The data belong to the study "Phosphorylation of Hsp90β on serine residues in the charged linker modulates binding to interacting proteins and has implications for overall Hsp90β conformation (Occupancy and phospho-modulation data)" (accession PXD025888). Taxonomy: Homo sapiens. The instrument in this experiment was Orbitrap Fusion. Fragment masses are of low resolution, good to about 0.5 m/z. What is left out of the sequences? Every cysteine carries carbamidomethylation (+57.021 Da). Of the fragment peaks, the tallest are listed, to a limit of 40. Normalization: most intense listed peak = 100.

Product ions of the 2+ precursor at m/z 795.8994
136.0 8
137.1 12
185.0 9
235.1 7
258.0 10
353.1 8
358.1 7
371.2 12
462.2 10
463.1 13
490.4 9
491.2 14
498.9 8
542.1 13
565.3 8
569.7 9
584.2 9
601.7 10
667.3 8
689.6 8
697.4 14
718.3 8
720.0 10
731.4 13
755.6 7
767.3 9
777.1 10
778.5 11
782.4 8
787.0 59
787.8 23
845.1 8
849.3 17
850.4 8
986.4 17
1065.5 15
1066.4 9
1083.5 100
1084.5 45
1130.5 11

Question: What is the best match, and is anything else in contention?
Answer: {"QEIHPHGLNHGWR(+10)": 0.99}

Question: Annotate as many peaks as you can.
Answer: 185.0 is y1 | 565.3 is y4 | 849.3 is y7 | 986.4 is y8 | 1083.5 is y9 | 667.3 is y11(2+) | 258.0 is b2 | 1065.5 is y9-H2O | 491.2 is b4-NH3 | 782.4 is b7-NH3 | 371.2 is y2 or b3 | 787.0 is parent-H2O(2+) | 850.4 is y7 13C | 1084.5 is y9 13C

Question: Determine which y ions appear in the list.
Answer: y1, y4, y7, y8, y9 and y11.

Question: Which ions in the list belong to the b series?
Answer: b2.

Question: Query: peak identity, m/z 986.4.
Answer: Ion: y8. m/z: 986.4. Corresponds to the last 8 residues (HGLNHGWR), charge 1+.

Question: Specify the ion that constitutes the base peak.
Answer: m/z 1083.5 represents y9, namely the last 9 residues (PHGLNHGWR), charge 1+.